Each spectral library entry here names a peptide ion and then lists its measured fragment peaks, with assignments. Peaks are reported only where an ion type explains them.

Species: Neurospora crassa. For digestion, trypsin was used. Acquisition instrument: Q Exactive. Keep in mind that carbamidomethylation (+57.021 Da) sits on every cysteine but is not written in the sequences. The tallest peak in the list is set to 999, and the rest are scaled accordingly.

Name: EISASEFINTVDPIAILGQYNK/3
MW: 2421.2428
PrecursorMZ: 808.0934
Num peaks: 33
102.056 215 a1
120.081 555 immonium F
129.103 646 y1-H2O
136.076 529 immonium Y
147.113 246 y1
159.077 192 int SA
183.150 773 int PI-CO
186.088 284 int GQ
198.088 199 int NT-H2O
201.123 180 int IS
211.144 386 int PI
215.139 999 a2
216.098 212 int NT
217.082 164 int SE
243.134 296 b2
261.156 351 y2
282.182 467 int PIA
299.172 188 int LGQ
312.156 345 b3-H2O
326.172 189 int DPI
364.150 194 int SEF
383.193 269 b4-H2O
395.268 167 int PIAI
397.207 274 int DPIA
424.220 365 y3
609.299 835 y5
722.383 614 y6
746.334 214 b7-H2O
764.344 207 b7
835.469 379 y7
906.506 554 y8
1116.643 319 y10
1231.665 190 y11
Estimated confidence: good